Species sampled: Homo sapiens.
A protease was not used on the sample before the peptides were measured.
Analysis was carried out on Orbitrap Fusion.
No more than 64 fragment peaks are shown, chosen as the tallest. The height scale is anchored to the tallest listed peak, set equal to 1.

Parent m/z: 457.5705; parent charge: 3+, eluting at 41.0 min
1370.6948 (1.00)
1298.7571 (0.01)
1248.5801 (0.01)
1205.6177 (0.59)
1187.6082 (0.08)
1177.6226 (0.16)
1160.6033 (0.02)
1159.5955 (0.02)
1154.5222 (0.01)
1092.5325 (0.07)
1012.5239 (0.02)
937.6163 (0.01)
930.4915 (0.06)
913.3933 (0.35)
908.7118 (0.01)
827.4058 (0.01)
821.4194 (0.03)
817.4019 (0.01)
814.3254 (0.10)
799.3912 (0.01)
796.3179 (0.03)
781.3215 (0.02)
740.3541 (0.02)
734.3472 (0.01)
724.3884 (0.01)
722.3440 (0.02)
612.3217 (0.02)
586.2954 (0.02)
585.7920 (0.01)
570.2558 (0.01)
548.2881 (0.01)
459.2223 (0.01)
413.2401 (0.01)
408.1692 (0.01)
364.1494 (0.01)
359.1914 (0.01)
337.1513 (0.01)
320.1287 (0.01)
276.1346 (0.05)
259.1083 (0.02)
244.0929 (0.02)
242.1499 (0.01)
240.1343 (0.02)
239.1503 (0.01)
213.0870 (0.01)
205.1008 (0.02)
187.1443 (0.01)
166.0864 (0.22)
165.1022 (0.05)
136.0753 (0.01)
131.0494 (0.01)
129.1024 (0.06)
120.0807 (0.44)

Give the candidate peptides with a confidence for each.
FQKNESKETLF (prob. 0.99)

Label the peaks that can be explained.
120.0807	Imm-F
166.0864	y1
259.1083	b2-NH3
276.1346	b2
359.1914	int KET
459.2223	int KNES
548.2881	y9²⁺
612.3217	y10²⁺
724.3884	y6
734.3472	b6
1092.5325	b9
1177.6226	a10
1187.6082	b10-H2O
1205.6177	b10
1370.6948	precursor

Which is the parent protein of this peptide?
Solute carrier family 15 member 2 (SLC15A2, Q16348), residues 4 to 14.

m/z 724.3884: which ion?
m/z 724.3884 represents y6, namely the last 6 residues (SKETLF), charge 1+.